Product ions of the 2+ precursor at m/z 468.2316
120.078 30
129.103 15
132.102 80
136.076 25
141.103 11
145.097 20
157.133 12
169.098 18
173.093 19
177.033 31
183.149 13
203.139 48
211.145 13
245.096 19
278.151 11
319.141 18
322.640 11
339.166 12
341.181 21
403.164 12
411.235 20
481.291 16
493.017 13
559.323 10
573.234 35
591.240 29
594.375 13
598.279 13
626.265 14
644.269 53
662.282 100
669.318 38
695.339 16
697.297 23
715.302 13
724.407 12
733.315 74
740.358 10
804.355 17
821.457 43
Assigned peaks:
* 132.102 = y(1)
* 141.103 = int. PA-CO
* 169.098 = int. PA
* 203.139 = y(2)
* 245.096 = b(2)
* 339.166 = b(4)-CH4SO
* 403.164 = b(4)
* 573.234 = b(6)-H2O
* 591.240 = b(6)
* 598.279 = b(7)-CH4SO
* 644.269 = b(7)-H2O
* 662.282 = b(7)
* 669.318 = b(8)-CH4SO
* 715.302 = b(8)-H2O
* 733.315 = b(8)
* 740.358 = b(9)-CH4SO
* 804.355 = b(9)
Match: M[+15.9949]PASTSAAAL (prob. 0.99)
Molecular formula: C38H66N10O15S; Backbone bonds with an ion: 6 of 9; Source protein: Nuclear pore complex protein Nup155 (NUP155, O75694); Residues: 10-19; Observed mass: 934.449 Da; Order not shown by the fragments: M1-P2, A3-S4, T5-S6

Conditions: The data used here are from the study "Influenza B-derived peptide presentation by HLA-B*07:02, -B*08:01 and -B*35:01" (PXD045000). Source species: Homo sapiens. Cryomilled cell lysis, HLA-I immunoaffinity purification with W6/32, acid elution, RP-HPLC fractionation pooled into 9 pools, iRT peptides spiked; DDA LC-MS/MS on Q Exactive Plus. Sample details: strain: C1R.B*35:01; material: B-lymphoblastoid cells; genotype: transfected with HLA-B*35:01; treatment: uninfected; extract: HLA class I peptides immunopurified with W6/32 antibody; fraction: pool 2. The workflow contained no protease digestion step.